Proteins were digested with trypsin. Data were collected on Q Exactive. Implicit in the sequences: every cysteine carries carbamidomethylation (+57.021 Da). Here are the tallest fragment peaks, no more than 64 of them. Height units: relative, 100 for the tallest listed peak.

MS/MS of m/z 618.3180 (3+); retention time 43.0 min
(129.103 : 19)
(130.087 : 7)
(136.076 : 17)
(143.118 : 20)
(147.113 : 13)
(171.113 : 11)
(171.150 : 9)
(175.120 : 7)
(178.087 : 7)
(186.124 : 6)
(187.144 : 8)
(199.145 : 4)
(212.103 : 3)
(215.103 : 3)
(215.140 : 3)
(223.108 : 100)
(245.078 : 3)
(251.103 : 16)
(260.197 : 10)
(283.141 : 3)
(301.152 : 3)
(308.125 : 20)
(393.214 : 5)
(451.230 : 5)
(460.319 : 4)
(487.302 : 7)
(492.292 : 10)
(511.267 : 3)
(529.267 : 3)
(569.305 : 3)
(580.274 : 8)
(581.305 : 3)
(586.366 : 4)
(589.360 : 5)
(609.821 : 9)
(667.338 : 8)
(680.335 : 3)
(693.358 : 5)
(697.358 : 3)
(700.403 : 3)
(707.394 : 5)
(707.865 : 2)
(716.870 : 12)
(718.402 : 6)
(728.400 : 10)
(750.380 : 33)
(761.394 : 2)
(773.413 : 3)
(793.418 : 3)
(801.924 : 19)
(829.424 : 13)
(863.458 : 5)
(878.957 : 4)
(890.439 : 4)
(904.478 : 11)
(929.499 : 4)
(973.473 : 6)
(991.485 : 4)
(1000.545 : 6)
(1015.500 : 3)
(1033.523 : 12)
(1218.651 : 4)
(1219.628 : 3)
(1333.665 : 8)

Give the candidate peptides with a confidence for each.
SYGIVDGKEWEESIIK (high)

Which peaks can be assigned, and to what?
[(129.103, "y1-H2O"), (130.087, "y1-NH3"), (136.076, "imm Y"), (143.118, "internal GI-CO"), (147.113, "y1"), (171.113, "internal GI"), (186.124, "internal GK"), (187.144, "y3++"), (215.103, "internal VD"), (223.108, "a2"), (251.103, "b2"), (260.197, "y2"), (301.152, "internal DGK"), (308.125, "b3"), (589.360, "y5"), (609.821, "y10++"), (667.338, "y11++"), (707.865, "y12-H2O++"), (716.870, "y12++"), (718.402, "y6"), (773.413, "y13++"), (793.418, "y14-NH3++"), (801.924, "y14++"), (904.478, "y7"), (1033.523, "y8"), (1333.665, "y11")]

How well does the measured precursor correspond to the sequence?
Computed m/z 618.3158, giving +3.6 ppm error.

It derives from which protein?
UTP--glucose-1-phosphate uridylyltransferase (WK67_10450, A0AAU8UGX1, Burkholderia ubonensis), residues 170 to 185 (not unique: other genes encoding it, 11).

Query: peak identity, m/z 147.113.
m/z: 147.113 | Ion: y1 | Description: the last residue (K), charge 1+

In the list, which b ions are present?
b2 and b3.